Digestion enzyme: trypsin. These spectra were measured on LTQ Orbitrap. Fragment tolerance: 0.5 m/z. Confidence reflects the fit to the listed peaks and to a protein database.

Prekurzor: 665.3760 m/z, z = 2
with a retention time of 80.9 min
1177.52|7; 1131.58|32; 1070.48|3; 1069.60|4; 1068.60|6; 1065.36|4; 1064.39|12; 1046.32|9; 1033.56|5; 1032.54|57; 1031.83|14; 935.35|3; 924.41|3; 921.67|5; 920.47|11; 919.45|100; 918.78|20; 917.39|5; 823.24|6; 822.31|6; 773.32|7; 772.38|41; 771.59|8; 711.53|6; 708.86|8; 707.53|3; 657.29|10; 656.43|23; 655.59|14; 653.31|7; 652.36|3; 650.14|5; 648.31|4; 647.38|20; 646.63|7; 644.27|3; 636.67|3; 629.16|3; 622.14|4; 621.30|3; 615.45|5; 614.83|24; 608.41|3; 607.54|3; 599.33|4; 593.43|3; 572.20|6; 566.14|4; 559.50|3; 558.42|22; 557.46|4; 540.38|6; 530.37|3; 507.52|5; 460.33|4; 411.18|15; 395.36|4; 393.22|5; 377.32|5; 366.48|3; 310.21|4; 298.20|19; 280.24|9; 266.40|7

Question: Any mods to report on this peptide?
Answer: Reportable modification: yes; a heavy SILAC label on K11.

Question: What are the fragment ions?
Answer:
395.36 → y3
772.38 → y6
919.45 → y7
460.33 → y7++
1032.54 → y8
1131.58 → y9
614.83 → y10++
298.20 → b3
411.18 → b4
935.35 → b8
1064.39 → b9
1177.52 → b10
280.24 → b3-H2O
393.22 → b4-H2O
917.39 → b8-H2O
1046.32 → b9-H2O
558.42 → y4 or b5
656.43 → precursor-H2O++
773.32 → y6 isotope
920.47 → y7 isotope
1033.56 → y8 isotope
1065.36 → b9 isotope

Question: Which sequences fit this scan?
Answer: TPVLFDVYEIK(+6) (confident, 99%)

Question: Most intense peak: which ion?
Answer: Assignment for m/z 919.45: y7, i.e. the last 7 residues (FDVYEIK), charge 1+.

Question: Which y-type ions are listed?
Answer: y3, y6, y7, y8, y9 and y10.